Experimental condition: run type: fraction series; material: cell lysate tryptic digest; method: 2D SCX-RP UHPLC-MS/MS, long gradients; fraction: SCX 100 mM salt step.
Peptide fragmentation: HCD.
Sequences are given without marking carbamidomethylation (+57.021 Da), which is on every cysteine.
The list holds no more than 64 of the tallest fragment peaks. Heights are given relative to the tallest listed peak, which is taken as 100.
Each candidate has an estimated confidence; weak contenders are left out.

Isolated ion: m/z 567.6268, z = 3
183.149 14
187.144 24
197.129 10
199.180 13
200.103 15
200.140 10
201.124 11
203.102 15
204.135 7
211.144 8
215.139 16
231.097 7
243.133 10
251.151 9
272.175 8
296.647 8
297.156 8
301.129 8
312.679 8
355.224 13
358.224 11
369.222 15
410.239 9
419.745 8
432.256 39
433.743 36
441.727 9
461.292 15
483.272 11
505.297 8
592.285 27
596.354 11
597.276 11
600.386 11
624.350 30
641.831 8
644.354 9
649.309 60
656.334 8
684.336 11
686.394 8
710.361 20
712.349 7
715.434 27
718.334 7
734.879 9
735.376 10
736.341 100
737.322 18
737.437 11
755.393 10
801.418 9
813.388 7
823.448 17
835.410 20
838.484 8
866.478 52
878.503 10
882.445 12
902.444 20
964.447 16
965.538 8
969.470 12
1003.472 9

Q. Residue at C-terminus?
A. The residue is arginine (R).

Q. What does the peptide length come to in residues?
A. 15 residues in total.

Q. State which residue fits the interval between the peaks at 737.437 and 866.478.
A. The spacing of 129.041 matches glutamate (E), whose residue mass is 129.043.

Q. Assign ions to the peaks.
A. {"432.26": "y4", "592.29": "y5", "296.65": "y5++", "649.31": "y6", "736.34": "y7", "835.41": "y8", "964.45": "y9", "211.14": "b2", "461.29": "b4", "624.35": "b5", "312.68": "b5++", "737.44": "b6", "369.22": "b6++", "866.48": "b7", "433.74": "b7++", "965.54": "b8", "483.27": "b8++", "718.33": "y7-H2O", "183.15": "a2", "596.35": "a5", "838.48": "a7", "201.12": "internal SL", "215.14": "internal LE-CO", "243.13": "internal LE", "251.15": "internal LH", "301.13": "internal HY"}

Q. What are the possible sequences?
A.
* PLLHYLEVSGCGSLR | 90%

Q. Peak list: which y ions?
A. y4, y5, y6, y7, y8 and y9.

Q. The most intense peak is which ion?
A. m/z 736.341 corresponds to y7, i.e. the last 7 residues (SGCGSLR), charge 1+.

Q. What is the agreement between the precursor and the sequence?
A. Against the calculated m/z of 567.6311, the error is -7.6 ppm.